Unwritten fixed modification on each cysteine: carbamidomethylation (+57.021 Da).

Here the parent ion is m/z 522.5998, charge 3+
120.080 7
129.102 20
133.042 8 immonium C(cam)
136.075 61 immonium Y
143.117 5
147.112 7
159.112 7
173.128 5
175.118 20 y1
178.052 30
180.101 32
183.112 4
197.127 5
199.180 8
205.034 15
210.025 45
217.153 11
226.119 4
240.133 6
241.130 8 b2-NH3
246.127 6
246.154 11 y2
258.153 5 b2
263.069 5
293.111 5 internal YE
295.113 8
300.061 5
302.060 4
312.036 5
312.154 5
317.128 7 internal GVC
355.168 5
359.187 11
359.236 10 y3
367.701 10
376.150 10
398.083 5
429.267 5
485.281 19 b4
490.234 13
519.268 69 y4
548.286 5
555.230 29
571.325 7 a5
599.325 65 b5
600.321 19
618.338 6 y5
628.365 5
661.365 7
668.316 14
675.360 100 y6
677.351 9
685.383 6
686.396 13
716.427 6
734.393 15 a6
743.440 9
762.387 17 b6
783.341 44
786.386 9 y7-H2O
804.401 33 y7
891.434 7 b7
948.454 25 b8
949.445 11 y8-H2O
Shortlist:
  TRVQNYEGVCIAR [secure, 99%]
Modified residues: only the fixed ones | Chemical formula: C65H108N22O21S | Calculated mass: 1564.7780 Da | Share of listed intensity explained: 52% | Backbone bonds with an ion: 10 of 12 | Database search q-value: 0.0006 | Precursor neutral mass: 1564.778 Da
Likely co-fragmented peptide: LM(+15.99)DIGCYR/2 at m/z 522.24, with 376.150 -> b3 | 555.230 -> y4 | 668.316 -> y5 | 783.341 -> y6

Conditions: Sample conditions: organism: bacterioplankton community (unclassified bacteria); material: seawater, 0.2-3 µm filter fraction (free-living bacteria); setting: coastal North Sea, 1 m depth, spring phytoplankton bloom; time: sampling day 7; time of day: 9 pm (late); fraction: gel slice 20. Digest: trypsin. The instrument was Q Exactive, and the fragmentation method was HCD.